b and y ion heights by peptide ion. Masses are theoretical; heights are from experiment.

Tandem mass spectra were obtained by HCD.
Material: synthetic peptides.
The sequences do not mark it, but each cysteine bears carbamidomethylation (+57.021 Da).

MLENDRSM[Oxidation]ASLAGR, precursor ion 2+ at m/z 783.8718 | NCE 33
175.12 60 y1
232.14 30 y2
245.13 40 b2
303.18 20 y3
374.17 10 b3
416.26 20 y4
482.75 100 y9++
503.29 30 y5
574.33 30 y6
597.29 30 y11++
759.35 20 b6
808.40 10 y8

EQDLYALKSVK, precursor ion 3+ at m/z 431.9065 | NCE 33
147.11 54 y1
231.16 4 y4++
246.18 12 y2
258.11 4 b2
287.70 14 y5++
323.22 49 y6++
333.21 58 y3
373.14 3 b3
404.75 97 y7++
461.31 66 y4
486.22 2 b4
518.81 20 y9++
574.39 59 y5
645.43 100 y6
808.49 51 y7
921.58 2 y8

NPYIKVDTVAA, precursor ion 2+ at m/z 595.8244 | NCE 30
161.09 100 y2
212.10 16 b2
260.16 2 y3
375.17 34 b3
415.72 4 b7++
466.25 12 b8++
488.25 22 b4
515.78 9 b9++
538.80 5 y10++
551.30 10 b10++
575.30 8 y6
616.35 6 b5
703.40 13 y7
715.41 15 b6
816.48 18 y8
830.44 10 b7
931.49 32 b8
979.55 10 y9
1030.56 22 b9